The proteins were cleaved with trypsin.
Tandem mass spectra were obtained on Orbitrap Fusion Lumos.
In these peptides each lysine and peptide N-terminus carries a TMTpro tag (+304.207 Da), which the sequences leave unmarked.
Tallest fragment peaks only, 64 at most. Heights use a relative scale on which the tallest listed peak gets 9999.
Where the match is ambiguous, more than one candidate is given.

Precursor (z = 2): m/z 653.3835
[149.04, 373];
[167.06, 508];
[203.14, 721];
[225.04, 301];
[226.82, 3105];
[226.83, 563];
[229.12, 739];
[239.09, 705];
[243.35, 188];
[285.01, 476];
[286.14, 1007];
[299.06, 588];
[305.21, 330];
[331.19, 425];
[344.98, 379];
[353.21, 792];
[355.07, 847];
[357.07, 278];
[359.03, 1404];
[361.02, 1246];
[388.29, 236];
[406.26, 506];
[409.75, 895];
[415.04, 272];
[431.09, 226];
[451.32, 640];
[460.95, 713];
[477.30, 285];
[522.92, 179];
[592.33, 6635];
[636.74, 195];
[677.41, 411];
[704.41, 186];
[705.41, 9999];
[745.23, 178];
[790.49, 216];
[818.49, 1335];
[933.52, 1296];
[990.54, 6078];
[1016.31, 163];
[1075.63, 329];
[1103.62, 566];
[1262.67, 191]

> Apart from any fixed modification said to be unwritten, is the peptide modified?
No modifications to list.

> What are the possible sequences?
TADIIDGLLA
Match probability: 0.99
Runners-up: none

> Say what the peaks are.
b4 at 705.41, b3 at 592.33, b7 at 990.54, b5 at 818.49, b6 at 933.52, internal-IDG at 286.14, internal-DI at 229.12, y2 at 203.14, b8 at 1103.62, b1 at 406.26, a4 at 677.41, tag ion at 305.21, a8 at 1075.63, b2 at 477.30

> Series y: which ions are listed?
y2.

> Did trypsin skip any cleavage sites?
No, none.

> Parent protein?
adenosylhomocysteine nucleosidase (pfs, Q6MJW3), residues 231 to 240.